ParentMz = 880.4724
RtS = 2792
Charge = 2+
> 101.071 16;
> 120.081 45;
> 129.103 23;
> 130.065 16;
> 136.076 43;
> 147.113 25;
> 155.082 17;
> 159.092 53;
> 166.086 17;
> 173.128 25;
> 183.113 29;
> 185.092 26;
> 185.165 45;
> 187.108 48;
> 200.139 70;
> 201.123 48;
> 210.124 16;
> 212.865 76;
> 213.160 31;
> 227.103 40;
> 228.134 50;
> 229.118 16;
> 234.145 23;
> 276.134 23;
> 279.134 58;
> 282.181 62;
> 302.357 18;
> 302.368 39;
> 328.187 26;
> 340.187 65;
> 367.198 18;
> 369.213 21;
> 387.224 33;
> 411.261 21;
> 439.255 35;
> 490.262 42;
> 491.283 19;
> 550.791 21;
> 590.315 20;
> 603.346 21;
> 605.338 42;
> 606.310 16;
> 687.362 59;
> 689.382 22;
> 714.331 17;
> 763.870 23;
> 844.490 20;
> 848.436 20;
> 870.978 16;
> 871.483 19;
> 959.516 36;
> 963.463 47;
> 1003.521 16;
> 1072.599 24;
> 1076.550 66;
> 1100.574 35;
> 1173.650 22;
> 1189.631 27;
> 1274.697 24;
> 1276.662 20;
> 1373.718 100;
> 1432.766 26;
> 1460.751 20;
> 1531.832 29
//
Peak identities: {"y1": 147.11, "y2": 234.15, "y5": 491.28, "y6": 606.31, "y8": 848.44, "y9": 963.46, "y10": 1076.55, "y11": 1189.63, "y12": 1276.66, "y13": 1373.72, "y13^2": 687.36, "y14": 1460.75, "b2": 187.11, "b4": 387.22, "y1-18": 129.10, "b3-18": 282.18, "b4-18": 369.21, "internal-PSII": 411.26}
Leading candidate: VSLSPSIIDELN[Deamidated]SGISK
Estimated probability: 99%
Modifications: deamidation on N12
Monoisotopic mass: 1758.9251 Da
Bond coverage: 12 of 16
Order not fixed by the main ion series: V1-S2, E10-L11, S13-I15

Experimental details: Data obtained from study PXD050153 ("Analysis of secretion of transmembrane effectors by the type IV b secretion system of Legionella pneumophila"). The sample originates from Legionella pneumophila. The study asks how transmembrane-domain effectors of Legionella pneumophila are secreted by the type IVb (Dot/Icm) secretion system. Bacterial crude membranes were separated on a sucrose density gradient into 12 fractions, and fractions were analysed by in-gel digestion and LC-MS/MS to profile effector localisation. Some inner membrane samples were urea-extracted before analysis. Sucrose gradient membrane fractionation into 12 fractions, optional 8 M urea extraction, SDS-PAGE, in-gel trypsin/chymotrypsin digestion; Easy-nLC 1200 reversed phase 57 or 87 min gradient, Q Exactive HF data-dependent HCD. The enzyme used for digestion was trypsin. The experiment used HCD for fragmentation.